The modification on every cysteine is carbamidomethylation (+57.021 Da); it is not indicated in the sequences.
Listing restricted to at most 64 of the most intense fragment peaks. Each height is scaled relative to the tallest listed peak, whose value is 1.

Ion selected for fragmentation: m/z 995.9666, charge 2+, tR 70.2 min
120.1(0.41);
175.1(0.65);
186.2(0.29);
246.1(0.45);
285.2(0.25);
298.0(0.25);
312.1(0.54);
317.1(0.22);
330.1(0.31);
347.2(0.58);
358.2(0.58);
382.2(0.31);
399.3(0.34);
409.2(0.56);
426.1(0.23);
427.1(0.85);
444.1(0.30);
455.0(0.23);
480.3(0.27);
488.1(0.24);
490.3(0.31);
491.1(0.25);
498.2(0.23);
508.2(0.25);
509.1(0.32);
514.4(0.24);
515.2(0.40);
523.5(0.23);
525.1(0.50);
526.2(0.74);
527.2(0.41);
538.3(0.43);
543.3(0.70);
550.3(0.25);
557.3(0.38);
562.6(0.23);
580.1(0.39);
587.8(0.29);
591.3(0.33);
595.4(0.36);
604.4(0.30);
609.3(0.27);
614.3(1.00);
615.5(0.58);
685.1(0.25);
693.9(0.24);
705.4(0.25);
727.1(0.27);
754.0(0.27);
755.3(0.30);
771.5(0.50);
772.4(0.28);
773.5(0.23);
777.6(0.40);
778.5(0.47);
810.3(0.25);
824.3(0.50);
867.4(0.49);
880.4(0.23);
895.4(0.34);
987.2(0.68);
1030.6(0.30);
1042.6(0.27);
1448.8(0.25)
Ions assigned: imm F (120.1), y1 (175.1), y2 (246.1), b5-H2O (312.1), y3 (317.1), b5 (330.1), b6-H2O (426.1), b6-NH3 (427.1), b6 (444.1), b7-H2O (525.1), b7-NH3 (526.2), b7 (543.3), y5 (595.4), y6-H2O (705.4), y7 (824.3), y16²⁺ (867.4), y8 (895.4), prec-H2O²⁺ (987.2), y9 (1042.6), y13 (1448.8)
First choice: SGGGANVTFGTFATQYDAAR - secure, 99%
Mods: none
Elemental formula: C86H127N25O30
Precursor error: +0.3 ppm
Share of listed intensity explained: 38%
Bond coverage: 11 of 19
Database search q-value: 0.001
From protein: TonB-dependent receptor (N4G62_01805, A0ABU5LLF3)
Residues: 191-210
Precursor neutral mass: 1989.919 Da
Stretches of unproven order: S1-G4, T8-T11, T14-Q15, Y16-D17

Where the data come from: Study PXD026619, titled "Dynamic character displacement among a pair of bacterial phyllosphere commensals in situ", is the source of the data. The study covers Rhizobium sp. Leaf68 and Sphingomonas sp. Leaf257. Proteins were digested with trypsin. The mass spectrometer used was Orbitrap Fusion, with HCD as the fragmentation method. Expect fragment mass errors of up to 0.5 m/z.